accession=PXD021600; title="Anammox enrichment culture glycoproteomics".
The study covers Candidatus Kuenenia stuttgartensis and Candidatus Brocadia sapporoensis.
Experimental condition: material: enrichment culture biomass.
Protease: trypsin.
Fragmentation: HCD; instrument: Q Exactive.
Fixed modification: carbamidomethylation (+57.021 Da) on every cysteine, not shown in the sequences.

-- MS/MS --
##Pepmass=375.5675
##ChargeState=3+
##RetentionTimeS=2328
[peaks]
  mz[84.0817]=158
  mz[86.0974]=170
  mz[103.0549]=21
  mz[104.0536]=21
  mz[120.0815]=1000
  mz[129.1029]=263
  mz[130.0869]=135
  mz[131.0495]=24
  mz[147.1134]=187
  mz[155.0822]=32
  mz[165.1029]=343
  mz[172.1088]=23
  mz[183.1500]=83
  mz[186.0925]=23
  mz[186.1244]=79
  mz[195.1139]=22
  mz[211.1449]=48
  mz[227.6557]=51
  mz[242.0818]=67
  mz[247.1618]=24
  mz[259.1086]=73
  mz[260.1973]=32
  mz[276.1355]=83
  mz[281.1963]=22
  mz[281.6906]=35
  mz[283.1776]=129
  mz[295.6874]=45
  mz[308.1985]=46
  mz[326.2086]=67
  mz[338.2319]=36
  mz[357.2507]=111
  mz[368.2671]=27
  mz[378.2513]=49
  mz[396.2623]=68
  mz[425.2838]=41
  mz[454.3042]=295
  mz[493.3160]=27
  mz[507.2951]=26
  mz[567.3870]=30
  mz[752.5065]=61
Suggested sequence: FQPGKLPPIK - firm
Mods: none | Elemental formula: C55H89N13O12 | Mass error: +4.7 ppm | Intensity explained: 79% | Protein match: ATP synthase subunit beta (atpD, Q1Q3H0) | Organism: Kuenenia stuttgartiensis | Measured neutral mass: 1123.681 Da | Residues whose order the peaks leave open: F1-Q2, G4-K5
Labelled peaks: imm. K-NH3 (84.0817); imm. L/I (86.0974); imm. F (120.0815); y1-H2O (129.1029); y1-NH3 (130.0869); y1 (147.1134); PG internal (155.0822); LP-CO internal (183.1500); GK internal (186.1244); PP internal (195.1139); LP internal (211.1449); y4++ (227.6557); b2-NH3 (259.1086); y2 (260.1973); b2 (276.1355); PGK internal (283.1776); LPP internal (308.1985); y3 (357.2507); PGKL internal (396.2623); y8++ (425.2838); y4 (454.3042); PGKLP internal (493.3160); y5 (567.3870); y7 (752.5065)